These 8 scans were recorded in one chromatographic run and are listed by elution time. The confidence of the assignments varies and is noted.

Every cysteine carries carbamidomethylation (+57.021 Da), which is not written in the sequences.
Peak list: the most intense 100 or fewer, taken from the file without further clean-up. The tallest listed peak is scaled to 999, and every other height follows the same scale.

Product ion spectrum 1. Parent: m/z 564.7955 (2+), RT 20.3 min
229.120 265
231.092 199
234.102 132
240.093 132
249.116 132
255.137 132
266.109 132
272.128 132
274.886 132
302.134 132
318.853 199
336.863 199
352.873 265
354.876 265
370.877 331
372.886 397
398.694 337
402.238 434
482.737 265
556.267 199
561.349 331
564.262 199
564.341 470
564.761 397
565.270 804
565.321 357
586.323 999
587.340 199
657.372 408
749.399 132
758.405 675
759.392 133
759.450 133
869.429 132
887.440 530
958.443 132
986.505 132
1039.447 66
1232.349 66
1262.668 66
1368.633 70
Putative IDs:
1. AAVETAPSPSAK (90%)
PTMs: none | Chemical formula: C48H81N13O18 | Theoretical neutral mass: 1127.5823 Da | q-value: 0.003 | Measured neutral mass: 1127.576 Da | Stretches of unproven order: T5-A6, P7-S8, P9-K12
Ions assigned:
ion	m/z
internal ETA	302.134
y4	402.238
y6	586.323
y8	758.405
y9-18	869.429
y9	887.440
y10	986.505

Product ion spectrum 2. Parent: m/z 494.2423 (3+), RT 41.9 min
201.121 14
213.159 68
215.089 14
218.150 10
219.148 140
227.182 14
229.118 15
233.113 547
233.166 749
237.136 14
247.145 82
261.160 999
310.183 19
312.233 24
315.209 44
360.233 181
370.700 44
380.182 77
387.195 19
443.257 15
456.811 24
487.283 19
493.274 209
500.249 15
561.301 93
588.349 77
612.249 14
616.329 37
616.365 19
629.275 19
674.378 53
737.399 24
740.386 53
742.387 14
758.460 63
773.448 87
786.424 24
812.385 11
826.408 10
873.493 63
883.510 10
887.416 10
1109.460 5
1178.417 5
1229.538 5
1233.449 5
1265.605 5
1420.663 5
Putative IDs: unknown
Measured neutral mass: 1479.705 Da

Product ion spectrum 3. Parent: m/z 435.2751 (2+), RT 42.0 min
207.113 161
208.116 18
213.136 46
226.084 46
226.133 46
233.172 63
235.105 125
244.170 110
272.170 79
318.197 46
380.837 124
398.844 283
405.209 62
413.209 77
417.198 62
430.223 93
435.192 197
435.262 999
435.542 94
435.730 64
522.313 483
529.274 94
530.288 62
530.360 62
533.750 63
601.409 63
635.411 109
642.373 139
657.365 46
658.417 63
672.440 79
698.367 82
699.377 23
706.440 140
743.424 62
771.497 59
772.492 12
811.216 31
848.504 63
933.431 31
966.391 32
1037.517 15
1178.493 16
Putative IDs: unknown
Measured neutral mass: 868.536 Da

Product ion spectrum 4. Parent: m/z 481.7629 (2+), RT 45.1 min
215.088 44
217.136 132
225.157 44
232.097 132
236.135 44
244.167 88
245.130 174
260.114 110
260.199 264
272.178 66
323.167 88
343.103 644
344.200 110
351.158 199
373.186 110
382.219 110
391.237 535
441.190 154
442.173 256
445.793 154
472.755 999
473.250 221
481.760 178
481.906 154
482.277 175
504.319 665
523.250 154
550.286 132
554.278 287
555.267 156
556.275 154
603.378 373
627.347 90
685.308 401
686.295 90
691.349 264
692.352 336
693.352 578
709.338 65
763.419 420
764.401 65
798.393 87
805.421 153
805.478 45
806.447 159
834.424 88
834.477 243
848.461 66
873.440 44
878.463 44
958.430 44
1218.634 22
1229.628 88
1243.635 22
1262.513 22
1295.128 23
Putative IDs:
1. QACVLMIK (95%)
PTMs: only the fixed ones | Chemical formula: C41H75N11O11S2 | Theoretical neutral mass: 961.5089 Da | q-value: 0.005 | Measured neutral mass: 961.511 Da | Stretches of unproven order: Q1-A2, I7-K8
Ions assigned:
ion	m/z
internal LM-28	217.136
internal LM	245.130
y2	260.199
b3-17	343.103
internal VLM	344.200
y6(2+)	382.219
y3	391.237
b4-18	441.190
b4-17	442.173
prec-18(2+)	472.755
prec-17(2+)	473.250
prec(2+)	481.760
y4	504.319
b5-18	554.278
b5-17	555.267
y5	603.378
b6-18	685.308
b6-17	686.295
y6	763.419
b7-18	798.393

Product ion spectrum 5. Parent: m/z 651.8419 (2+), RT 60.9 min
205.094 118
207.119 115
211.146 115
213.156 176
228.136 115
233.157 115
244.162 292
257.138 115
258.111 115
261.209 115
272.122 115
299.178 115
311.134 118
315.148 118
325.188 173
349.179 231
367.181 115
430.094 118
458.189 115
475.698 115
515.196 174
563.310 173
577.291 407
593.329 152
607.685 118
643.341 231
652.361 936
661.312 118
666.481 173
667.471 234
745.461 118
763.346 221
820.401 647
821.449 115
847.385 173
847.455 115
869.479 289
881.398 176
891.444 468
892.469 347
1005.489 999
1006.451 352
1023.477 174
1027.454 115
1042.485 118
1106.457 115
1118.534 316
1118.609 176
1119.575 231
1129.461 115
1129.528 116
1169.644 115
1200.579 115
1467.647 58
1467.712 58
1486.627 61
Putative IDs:
1. AIINAGWLDSSR (85%)
PTMs: none | Chemical formula: C57H91N17O18 | Theoretical neutral mass: 1301.6728 Da | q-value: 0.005 | Measured neutral mass: 1301.669 Da | Stretches of unproven order: A1-I3, G6-W7, L8-D9, S10-R12
Ions assigned:
ion	m/z
internal AGW	315.148
y3	349.179
y5	577.291
prec-17(2+)	643.341
y7	820.401
y8	891.444
y9	1005.489

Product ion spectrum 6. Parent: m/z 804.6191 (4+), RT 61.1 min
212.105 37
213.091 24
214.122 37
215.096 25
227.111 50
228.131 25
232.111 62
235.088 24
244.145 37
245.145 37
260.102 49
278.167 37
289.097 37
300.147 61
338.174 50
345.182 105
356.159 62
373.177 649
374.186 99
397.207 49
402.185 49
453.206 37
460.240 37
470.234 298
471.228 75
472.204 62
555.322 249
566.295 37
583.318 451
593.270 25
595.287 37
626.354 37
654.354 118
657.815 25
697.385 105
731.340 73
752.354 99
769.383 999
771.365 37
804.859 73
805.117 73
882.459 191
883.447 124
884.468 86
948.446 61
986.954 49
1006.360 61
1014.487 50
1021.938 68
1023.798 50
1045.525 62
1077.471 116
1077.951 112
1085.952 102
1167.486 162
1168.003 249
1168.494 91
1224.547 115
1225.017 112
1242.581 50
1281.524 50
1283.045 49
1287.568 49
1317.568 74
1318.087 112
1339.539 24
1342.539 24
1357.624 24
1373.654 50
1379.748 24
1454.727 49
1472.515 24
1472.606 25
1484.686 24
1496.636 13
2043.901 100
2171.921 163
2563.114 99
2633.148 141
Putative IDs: unknown
Measured neutral mass: 3214.447 Da

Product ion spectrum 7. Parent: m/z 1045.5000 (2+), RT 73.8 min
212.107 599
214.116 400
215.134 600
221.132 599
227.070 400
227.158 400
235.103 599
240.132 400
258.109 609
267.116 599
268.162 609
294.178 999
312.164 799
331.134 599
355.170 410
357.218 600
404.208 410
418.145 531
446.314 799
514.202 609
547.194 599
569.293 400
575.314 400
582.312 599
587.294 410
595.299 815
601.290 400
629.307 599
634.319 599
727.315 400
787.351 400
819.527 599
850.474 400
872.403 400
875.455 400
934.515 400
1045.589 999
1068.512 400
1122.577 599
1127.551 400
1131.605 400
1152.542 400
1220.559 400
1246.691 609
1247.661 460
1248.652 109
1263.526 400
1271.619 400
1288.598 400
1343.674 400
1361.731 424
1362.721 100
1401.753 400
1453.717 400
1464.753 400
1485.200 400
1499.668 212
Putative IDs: no confident match
Measured neutral mass: 2088.985 Da

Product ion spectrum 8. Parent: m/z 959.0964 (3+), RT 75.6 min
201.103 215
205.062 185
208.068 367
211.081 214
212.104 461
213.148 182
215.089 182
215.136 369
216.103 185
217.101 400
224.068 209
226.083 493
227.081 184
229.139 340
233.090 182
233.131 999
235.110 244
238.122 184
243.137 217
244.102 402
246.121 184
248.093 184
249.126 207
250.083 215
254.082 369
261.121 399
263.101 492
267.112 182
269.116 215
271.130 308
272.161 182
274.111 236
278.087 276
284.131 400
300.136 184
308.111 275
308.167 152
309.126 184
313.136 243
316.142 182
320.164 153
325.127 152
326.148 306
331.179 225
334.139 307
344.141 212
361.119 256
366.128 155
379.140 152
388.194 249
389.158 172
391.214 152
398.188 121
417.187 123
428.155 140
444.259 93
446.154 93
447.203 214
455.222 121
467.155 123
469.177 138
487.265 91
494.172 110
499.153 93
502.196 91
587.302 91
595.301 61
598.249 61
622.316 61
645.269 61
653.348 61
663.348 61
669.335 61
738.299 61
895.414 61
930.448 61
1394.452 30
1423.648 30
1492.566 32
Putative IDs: unknown
Measured neutral mass: 2874.267 Da

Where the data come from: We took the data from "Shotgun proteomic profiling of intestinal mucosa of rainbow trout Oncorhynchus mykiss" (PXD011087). Organism(s): Oncorhynchus mykiss. Experimental condition: material: posterior intestinal mucosa; treatment: mock exposure (sterile tryptic soya broth); time: 3 days post exposure; extract: FASP tryptic digest. Peptides were produced with trypsin as the protease. The instrument was TripleTOF 5600.